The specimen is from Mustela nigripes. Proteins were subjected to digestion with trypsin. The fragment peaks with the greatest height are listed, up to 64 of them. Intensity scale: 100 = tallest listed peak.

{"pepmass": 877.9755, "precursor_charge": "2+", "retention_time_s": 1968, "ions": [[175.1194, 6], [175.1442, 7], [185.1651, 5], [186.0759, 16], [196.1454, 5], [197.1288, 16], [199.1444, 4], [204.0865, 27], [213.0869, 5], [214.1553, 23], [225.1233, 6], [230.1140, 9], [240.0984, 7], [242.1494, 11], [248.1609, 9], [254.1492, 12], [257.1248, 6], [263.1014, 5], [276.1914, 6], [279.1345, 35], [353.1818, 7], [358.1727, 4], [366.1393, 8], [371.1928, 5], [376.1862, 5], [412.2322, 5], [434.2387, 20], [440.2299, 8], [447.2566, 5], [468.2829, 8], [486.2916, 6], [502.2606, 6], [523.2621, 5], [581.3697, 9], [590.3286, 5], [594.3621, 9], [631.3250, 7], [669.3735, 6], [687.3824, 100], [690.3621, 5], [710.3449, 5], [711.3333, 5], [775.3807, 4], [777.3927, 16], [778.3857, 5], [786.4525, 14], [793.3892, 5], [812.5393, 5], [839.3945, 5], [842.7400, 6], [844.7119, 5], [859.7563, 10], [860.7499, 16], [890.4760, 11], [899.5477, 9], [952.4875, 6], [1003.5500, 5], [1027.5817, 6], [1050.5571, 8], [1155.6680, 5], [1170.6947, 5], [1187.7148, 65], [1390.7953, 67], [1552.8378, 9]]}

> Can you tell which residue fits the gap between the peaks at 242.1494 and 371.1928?
A difference of 129.0434 is observed; it matches glutamate (E), residue mass 129.0426.

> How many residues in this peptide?
15 residues.

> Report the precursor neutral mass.
Using (m/z − 1.00728) × 2, the mass is 1753.936 Da.

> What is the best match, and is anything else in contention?
#1 QIETQQQLVPGVWTK	0.99

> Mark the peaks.
214.1553 a2, 225.1233 b2-NH3, 242.1494 b2, 248.1609 y2, 254.1492 int VPG, 353.1818 b3-H2O, 358.1727 int TQQ, 371.1928 b3, 434.2387 y3, 440.2299 int PGVW, 590.3286 y5, 669.3735 y6-H2O, 687.3824 y6, 710.3449 b6-H2O, 711.3333 b6-NH3, 786.4525 y7, 839.3945 b7-NH3, 899.5477 y8, 952.4875 b8-NH3, 1027.5817 y9, 1050.5571 b9-H2O, 1155.6680 y10

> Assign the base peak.
That's y6 at m/z 687.3824, in other words the last 6 residues (PGVWTK), charge 1+.

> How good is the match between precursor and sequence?
A theoretical m/z of 877.9754 puts the error at +0.1 ppm.

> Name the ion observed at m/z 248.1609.
At m/z 248.1609 the ion is y2, which denotes the last 2 residues (TK), charge 1+.